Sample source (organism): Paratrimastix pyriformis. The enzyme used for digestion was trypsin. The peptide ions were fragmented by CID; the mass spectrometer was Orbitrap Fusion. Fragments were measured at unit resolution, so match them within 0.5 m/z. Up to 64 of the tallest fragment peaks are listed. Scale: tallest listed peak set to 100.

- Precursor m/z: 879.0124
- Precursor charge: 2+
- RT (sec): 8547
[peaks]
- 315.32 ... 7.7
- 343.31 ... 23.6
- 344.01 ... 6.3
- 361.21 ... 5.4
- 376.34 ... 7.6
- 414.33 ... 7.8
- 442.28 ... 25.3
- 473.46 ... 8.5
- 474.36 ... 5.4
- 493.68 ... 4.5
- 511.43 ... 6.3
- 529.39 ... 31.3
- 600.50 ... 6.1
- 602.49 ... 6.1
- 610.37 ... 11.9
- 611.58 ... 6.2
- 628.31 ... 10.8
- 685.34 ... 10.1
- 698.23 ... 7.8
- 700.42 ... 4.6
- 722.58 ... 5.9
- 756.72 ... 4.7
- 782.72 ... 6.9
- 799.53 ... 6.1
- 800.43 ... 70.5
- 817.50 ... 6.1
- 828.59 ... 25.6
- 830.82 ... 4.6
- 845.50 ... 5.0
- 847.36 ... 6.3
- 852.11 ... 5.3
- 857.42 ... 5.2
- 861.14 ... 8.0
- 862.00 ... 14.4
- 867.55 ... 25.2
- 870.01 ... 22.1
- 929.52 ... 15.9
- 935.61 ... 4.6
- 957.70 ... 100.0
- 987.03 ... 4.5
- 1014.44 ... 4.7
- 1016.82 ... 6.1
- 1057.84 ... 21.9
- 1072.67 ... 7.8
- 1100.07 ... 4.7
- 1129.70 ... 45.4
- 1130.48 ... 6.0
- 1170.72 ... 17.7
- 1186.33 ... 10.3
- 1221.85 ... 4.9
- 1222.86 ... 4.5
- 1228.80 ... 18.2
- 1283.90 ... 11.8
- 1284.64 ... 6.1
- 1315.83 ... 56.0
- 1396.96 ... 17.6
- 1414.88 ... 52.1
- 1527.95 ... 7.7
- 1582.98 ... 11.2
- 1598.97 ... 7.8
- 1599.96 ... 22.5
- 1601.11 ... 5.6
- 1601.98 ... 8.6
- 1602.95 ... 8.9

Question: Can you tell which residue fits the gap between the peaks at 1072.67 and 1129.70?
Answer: The distance between the peaks is 57.03, which fits the residue mass of glycine (G), 57.02.

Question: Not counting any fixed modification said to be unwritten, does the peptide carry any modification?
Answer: Yes, it is modified: a TMT 6/10/11-plex tag on the N-terminus.

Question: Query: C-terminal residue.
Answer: R, arginine.

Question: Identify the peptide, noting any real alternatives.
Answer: (tmt)-IVSVGDEGAILIWR
Confidence: confident, 99%

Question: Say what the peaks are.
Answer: 315.32 [a1], 343.31 [b1], 361.21 [y2], 414.33 [a2], 442.28 [b2], 511.43 [b3-H2O], 529.39 [b3], 600.50 [a4], 610.37 [b4-H2O], 628.31 [b4], 685.34 [b5], 700.42 [y5], 782.72 [b6-H2O], 800.43 [b6], 828.59 [y7], 870.01 [parent-H2O++], 929.52 [b7], 957.70 [y8], 1057.84 [b9], 1072.67 [y9], 1129.70 [y10], 1170.72 [b10], 1228.80 [y11], 1283.90 [b11], 1315.83 [y12], 1396.96 [b12], 1414.88 [y13], 1582.98 [b13]

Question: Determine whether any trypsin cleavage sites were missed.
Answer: Missed sites: 0.

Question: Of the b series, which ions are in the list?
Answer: b1, b2, b3, b4, b5, b6, b7, b9, b10, b11, b12 and b13.

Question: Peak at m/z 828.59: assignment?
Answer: The ion observed at m/z 828.59 is y7. It represents the last 7 residues (GAILIWR), charge 1+.